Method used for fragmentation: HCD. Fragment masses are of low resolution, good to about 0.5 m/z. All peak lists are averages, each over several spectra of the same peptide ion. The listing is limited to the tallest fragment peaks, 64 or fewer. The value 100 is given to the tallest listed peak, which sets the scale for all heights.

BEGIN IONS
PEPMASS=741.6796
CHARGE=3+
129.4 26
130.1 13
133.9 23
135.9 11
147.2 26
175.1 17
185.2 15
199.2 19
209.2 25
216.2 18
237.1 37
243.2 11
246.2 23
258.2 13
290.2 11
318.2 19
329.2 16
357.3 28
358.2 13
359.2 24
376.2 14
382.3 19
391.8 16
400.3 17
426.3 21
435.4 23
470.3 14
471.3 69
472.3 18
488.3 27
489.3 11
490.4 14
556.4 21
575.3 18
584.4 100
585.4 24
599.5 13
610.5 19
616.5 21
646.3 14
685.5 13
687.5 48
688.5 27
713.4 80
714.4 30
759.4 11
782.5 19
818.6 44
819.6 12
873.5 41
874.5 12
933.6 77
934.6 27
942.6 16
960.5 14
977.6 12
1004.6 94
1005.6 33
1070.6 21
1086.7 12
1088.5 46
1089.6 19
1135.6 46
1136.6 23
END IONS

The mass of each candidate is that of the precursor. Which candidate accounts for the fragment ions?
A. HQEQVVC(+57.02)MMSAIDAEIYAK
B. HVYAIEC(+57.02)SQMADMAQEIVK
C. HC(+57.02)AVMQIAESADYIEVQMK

Answer: B

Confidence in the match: secure
Explained peaks: 147.2 [y1+] | 246.2 [y2+] | 359.2 [y3+] | 488.3 [y4+] | 616.5 [y5+] | 687.5 [y6+] | 818.6 [y7+] | 933.6 [y8+] | 1004.6 [y9+] | 1135.6 [y10+] | 237.1 [b2+] | 400.3 [b3+] | 471.3 [b4+] | 584.4 [b5+] | 713.4 [b6+] | 357.3 [b6++] | 873.5 [b7+] | 960.5 [b8+] | 1088.5 [b9+] | 610.5 [b10++] | 130.1 [y1-NH3+] | 470.3 [y4-H2O+] | 382.3 [b3-H2O+] | 209.2 [a2+] | 556.4 [a5+] | 472.3 [b4+ M+1] | 489.3 [y4+ M+1] | 585.4 [b5+ M+1] | 688.5 [y6+ M+1] | 714.4 [b6+ M+1] | 819.6 [y7+ M+1] | 874.5 [b7+ M+1] | 934.6 [y8+ M+1] | 1005.6 [y9+ M+1] | 1089.6 [b9+ M+1] | 1136.6 [y10+ M+1]